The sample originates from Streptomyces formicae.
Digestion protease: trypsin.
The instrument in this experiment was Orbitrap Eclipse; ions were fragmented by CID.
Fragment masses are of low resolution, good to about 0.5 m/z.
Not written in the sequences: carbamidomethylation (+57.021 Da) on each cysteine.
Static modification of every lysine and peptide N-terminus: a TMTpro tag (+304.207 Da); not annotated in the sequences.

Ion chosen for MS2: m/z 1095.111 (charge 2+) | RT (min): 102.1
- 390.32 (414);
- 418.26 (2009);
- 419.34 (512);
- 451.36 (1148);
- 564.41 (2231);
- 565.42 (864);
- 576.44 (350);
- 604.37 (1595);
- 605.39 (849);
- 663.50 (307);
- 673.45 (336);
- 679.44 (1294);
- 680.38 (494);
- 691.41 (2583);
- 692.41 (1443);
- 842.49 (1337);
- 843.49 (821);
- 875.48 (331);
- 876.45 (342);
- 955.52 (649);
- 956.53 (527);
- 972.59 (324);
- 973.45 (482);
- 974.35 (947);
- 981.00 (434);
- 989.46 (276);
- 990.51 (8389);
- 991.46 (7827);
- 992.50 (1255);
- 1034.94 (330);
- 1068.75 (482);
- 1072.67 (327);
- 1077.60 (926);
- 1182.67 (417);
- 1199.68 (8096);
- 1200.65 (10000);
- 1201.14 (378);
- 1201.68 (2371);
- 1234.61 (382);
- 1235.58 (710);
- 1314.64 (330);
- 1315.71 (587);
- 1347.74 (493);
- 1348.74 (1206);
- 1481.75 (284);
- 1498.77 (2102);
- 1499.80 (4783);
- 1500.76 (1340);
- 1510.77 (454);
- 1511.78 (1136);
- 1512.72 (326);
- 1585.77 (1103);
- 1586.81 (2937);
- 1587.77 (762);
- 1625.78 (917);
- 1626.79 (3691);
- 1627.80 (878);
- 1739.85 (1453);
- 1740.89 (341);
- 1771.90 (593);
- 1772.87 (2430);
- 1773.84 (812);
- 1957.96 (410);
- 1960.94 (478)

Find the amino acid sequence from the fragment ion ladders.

The precursor is at m/z 1095.111, its charge is 2+, and its neutral mass is 2188.207 Da.

The y ladder begins at 19.018 (water plus a proton) and is read from the C-terminus:
y1 451.36: +432.34 = K(+304.21)
y2 564.41: +113.05 = L/I
y3 679.44: +115.03 = D
y4 842.49: +163.05 = Y
y5 955.52: +113.03 = L/I
y7 1199.68: +244.16 = a gap consistent with D + E, or F + P, or L/I + M, or M(+15.99) + P
y8 1314.64: +114.96 = D
y10 1498.77: +184.13 = a gap consistent with A + L/I, or P + S
y11 1585.77: +87.00 = S
y12 1771.90: +186.13 = W
Subtract the last y ion from the whole peptide (MH+): 417.31 = L/I with the terminal +304.21

b ladder (N-terminus first), start = proton (1.007):
b1 418.26: +417.25 = L/I with the terminal +304.21
b2 604.37: +186.11 = W
b3 691.41: +87.04 = S
b5 875.48: +184.07 = a gap consistent with A + L/I, or P + S
b6 990.51: +115.03 = D
b8 1234.61: +244.10 = a gap consistent with D + E, or F + P, or L/I + M, or M(+15.99) + P
b9 1347.74: +113.13 = L/I
b10 1510.77: +163.03 = Y
b11 1625.78: +115.01 = D
From the last b ion up to MH+ less water: 545.42 = a gap consistent with K(+304.21) + L/I

That gives LWS{184.07}D{244.10}LYDLK; these steps do not settle the rest. L is written for L/I.

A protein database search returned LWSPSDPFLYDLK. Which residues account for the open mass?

Gap 184.07 -> PS (184.085)
Gap 244.10 -> PF (244.121)
Total: 2188.207 Da calculated, 2188.207 Da from the precursor.

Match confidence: 99%
Interpreted peaks:
451.36: y1
564.41: y2
679.44: y3
842.49: y4
955.52: y5
1199.68: y7
1314.64: y8
1498.77: y10
1585.77: y11
1771.90: y12
418.26: b1
604.37: b2
691.41: b3
875.48: b5
990.51: b6
1234.61: b8
1347.74: b9
1510.77: b10
1625.78: b11
1182.67: y7-NH3
1481.75: y10-NH3
673.45: b3-H2O
972.59: b6-H2O
973.45: b6-NH3
390.32: a1
576.44: a2
663.50: a3
419.34: b1 isotope
565.42: y2 isotope
605.39: b2 isotope
680.38: y3 isotope
692.41: b3 isotope
843.49: y4 isotope